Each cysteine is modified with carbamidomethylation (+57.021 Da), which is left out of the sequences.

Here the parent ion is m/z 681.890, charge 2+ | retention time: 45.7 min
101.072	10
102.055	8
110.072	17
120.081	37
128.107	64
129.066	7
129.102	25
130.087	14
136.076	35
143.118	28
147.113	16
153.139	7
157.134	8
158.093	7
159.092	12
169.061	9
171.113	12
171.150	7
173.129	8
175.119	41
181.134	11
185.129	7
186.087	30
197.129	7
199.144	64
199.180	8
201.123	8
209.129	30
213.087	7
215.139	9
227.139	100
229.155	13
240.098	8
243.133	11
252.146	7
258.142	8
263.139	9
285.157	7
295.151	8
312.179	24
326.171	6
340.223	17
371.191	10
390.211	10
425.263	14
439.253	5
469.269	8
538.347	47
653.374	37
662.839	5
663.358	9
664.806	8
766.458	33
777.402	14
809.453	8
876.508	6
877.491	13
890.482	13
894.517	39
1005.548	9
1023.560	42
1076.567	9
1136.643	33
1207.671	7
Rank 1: (+42.01)-LALEQIDLIHR
ID confidence: confident, 99%
Calculated mass: 1361.7667 Da
Explained intensity: 63%
Bond coverage: 10 of 10
From protein: Dipeptidase 3 (DPEP3, Q9H4B8)
Protein positions: 156-166
Taxon: Homo sapiens
Measured neutral mass: 1361.765 Da
Stretches of unproven order: none
Fragment matches: 175.119 y1 | 312.179 y2 | 425.263 y3 | 538.347 y4 | 653.374 y5 | 766.458 y6 | 894.517 y7 | 1023.560 y8 | 1136.643 y9 | 1207.671 y10 | 227.139 b2 | 340.223 b3 | 469.269 b4 | 158.093 y1-NH3 | 295.151 y2-NH3 | 876.508 y7-H2O | 877.491 y7-NH3 | 439.253 y7-NH3++ | 1005.548 y8-H2O | 209.129 b2-H2O | 128.107 a1 | 199.144 a2 | 157.134 internal AL-CO | 185.129 internal AL | 215.139 internal LE-CO | 243.133 internal LE | 371.191 internal LEQ | 101.072 Imm-Q | 102.055 Imm-E | 110.072 Imm-H
Further peaks fit a co-eluting peptide: GQVWINGFNLGR, charge 2, m/z 680.86; its peaks: 186.087 b2 | 285.157 b3 | 663.358 y6 | 777.402 y7 | 890.482 y8 | 1076.567 y9

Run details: The sample was obtained from Homo sapiens. The proteins had been digested by trypsin. Fragment ions were generated by HCD.